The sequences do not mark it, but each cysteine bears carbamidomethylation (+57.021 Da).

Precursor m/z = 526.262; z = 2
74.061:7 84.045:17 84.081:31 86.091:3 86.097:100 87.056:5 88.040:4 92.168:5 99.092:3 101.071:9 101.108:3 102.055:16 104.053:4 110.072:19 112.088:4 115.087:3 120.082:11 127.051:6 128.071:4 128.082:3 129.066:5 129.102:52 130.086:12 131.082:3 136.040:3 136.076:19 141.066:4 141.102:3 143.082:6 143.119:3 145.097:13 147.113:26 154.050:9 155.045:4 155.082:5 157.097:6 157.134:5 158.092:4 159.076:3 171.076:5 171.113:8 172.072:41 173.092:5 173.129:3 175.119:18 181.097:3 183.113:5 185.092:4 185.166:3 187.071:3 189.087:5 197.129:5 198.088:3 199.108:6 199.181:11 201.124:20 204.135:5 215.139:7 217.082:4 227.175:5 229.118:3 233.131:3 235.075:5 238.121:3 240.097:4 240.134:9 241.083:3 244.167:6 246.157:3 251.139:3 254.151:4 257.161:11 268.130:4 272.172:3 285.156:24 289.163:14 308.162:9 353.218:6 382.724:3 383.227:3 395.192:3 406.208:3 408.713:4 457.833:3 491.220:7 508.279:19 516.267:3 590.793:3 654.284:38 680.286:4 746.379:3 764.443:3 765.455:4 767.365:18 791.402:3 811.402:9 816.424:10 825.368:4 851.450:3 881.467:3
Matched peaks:
* 86.097 = imm. L/I
* 172.072 = b2
* 654.284 = y5
* 285.156 = b3
* 136.076 = imm. Y
* 175.119 = y1
* 767.365 = y6
* 289.163 = y2
* 257.161 = a3
* 491.220 = y4
* 87.056 = imm. N
* 268.130 = b3-NH3
* 88.040 = imm. D
* 112.088 = imm. R-NH3
* 155.045 = b2-NH3
* 158.092 = y1-NH3
Plausible peptides:
1. GNLIYSDNR - 0.99
Modified residues: none | Molecular formula: C44H70N14O16 | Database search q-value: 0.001 | Precursor neutral mass: 1050.509 Da | Residues the ladder does not order: G1-N2, S6-D7

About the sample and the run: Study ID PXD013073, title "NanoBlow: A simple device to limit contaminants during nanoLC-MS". The analysed material came from Mus musculus. Conditions of this sample: material: brain tryptic digest; dose: 100 ng peptide injected. The sample was digested using trypsin. These are HCD spectra acquired on Q Exactive.